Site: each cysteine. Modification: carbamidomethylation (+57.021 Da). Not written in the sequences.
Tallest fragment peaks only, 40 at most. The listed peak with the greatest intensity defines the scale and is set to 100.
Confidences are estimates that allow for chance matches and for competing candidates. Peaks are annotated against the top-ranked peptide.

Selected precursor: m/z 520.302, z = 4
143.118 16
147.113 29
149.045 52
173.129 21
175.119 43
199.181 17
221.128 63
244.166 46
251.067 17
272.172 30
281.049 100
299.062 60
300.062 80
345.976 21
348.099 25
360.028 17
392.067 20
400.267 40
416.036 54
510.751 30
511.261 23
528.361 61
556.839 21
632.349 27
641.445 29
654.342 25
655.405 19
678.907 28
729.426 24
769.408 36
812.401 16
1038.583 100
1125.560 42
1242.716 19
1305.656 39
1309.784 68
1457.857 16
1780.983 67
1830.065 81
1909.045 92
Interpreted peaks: 1830.065: y15; 1309.784: y11; 221.128: a2; 528.361: y4; 175.119: y1; 400.267: y3; 769.408: b6; 272.172: y2; 641.445: y5; 632.349: b5
Best candidate: TFNIRHPEELSLLKKPR
Est. probability: 0.98
Explained intensity: 30%; Backbone bonds with an ion: 8 of 16; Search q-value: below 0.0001; From protein: Fermitin family homolog 2 (FERMT2, Q96AC1); Organism: Homo sapiens; Observed mass: 2077.179 Da

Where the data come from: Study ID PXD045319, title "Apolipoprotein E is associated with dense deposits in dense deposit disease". Material from Homo sapiens was analysed. Sample details: material: laser-microdissected glomeruli (FFPE kidney biopsy); clinical group: C3 glomerulonephritis. Proteins were subjected to digestion with trypsin.